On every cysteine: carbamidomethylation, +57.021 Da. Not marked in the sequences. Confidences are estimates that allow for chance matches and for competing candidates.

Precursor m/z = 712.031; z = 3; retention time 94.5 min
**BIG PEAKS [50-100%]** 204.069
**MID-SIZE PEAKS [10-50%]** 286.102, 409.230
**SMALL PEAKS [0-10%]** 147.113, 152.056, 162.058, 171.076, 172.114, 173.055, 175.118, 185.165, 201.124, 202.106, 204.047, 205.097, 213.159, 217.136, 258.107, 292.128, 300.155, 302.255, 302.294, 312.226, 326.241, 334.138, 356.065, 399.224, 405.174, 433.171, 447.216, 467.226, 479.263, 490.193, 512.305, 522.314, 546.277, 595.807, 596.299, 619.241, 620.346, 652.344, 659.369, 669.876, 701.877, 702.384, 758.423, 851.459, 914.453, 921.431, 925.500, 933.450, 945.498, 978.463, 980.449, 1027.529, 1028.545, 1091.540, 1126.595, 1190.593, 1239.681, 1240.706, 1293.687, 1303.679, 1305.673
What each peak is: y1 +R at 175.118, y3 +PH at 409.230, y4 +I at 522.314, y5 +H at 659.369, y7 +DM[Oxidation] at 921.431, y8 +G at 978.463, y9 +L at 1091.540, y9^2 at 546.277, y10 +V at 1190.593, y10^2 at 595.807, y11 +L at 1303.679, y11^2 at 652.344, y12^2 +V at 701.877, y13^2 +L at 758.423, y15^2 +GE at 851.459, b2 +[Acetyl]-AG at 171.076, b3 +D at 286.102, b4 +F at 433.171, b5 +G at 490.193, b6 +E at 619.241, y8-64 at 914.453, y11-64^2 at 620.346, a3 at 258.107, a4 at 405.174, int. GEL at 300.155, int. VLV at 312.226, int. LVL at 326.241, int. FGE at 334.138, int. GELV at 399.224, y12^2 13C at 702.384
Peptide candidates:
#1 [Acetyl]-AGDFGELVLVLGDM[Oxidation]HIPHR | secure, 99%
Modifications: acetylation on the N-terminus and oxidation on M14 | Calculated monoisotopic mass: 2133.0677 Da | Matched intensity: 42% | Source protein: Vacuolar protein sorting-associated protein 29 (Esi_0039_0044, D7FZW9) | Location: 2-20 | Protein's organism: Ectocarpus siliculosus | Observed mass: 2133.071 Da

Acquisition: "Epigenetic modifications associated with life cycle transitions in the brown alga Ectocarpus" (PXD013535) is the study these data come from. The sample material stems from Ectocarpus siliculosus. Histones acid-extracted from isolated nuclei, TCA-precipitated, separated on 14% SDS-PAGE; bands excised and digested with trypsin/LysC (or chymotrypsin, ArgC, elastase); nanoLC-MS/MS on Q Exactive HF-X or TripleTOF 6600, Mascot search. Conditions of this sample: strain: Ec32; material: histones from isolated nuclei; extract: acid-extracted histones, SDS-PAGE gel band, protease digest. Proteolytic enzyme: trypsin. Run on Q Exactive HF-X, fragmented with HCD.